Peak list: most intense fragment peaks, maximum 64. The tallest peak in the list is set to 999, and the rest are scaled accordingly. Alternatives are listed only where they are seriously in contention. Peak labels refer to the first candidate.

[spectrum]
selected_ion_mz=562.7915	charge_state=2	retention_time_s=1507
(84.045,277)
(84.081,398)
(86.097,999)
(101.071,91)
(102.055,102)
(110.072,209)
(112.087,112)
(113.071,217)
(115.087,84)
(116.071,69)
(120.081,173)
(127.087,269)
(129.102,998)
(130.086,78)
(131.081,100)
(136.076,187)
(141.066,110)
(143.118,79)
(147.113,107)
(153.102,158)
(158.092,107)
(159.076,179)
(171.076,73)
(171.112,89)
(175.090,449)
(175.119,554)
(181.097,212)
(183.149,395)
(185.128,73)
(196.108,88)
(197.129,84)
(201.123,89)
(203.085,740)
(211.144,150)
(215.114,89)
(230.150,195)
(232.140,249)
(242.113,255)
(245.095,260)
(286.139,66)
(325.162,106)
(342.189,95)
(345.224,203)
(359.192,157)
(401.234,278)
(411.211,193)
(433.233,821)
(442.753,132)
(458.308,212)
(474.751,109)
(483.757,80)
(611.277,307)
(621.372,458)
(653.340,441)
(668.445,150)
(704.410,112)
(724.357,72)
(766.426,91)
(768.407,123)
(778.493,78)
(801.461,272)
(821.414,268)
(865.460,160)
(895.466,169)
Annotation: {"y1": 175.119, "y2": 232.140, "y3": 345.224, "y4": 458.308, "y5": 621.372, "y6": 768.407, "y7": 865.460, "y7++": 433.233, "y8++": 483.757, "b2": 159.076, "y1-NH3": 158.092, "y2-NH3": 215.114, "y6-CH4SO": 704.410, "y7-CH4SO": 801.461, "y7-CH4SO++": 401.234, "y8-H2O++": 474.751, "b2-H2O": 141.066, "b3-H2O": 242.113, "a2": 131.081, "STP internal": 286.139, "L/I immonium": 86.097, "R-NH3 immonium": 112.087, "Y immonium": 136.076}
Call: ASTPM(+15.99)YLLGR
How sure: almost certain
Competing matches: none found
Mods: oxidation on M5
Calculated monoisotopic mass: 1123.5696 Da
Mass error: -1.0 ppm
Matched intensity: 41%
Bonds covered: 8 of 9
Source protein: asparagine synthase (glutamine-hydrolyzing) (asnB, B6EHL2)
Protein's organism: Aliivibrio salmonicida
Neutral mass: 1123.568 Da

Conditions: Material from Aliivibrio salmonicida LFI1238 was analysed. Conditions of this sample: strain: LFI1238; medium: minimal medium with 1% beta-chitin as sole carbon source; time: mid-exponential phase. The proteins underwent trypsin digestion. MS2 spectra: HCD, acquired on Q Exactive.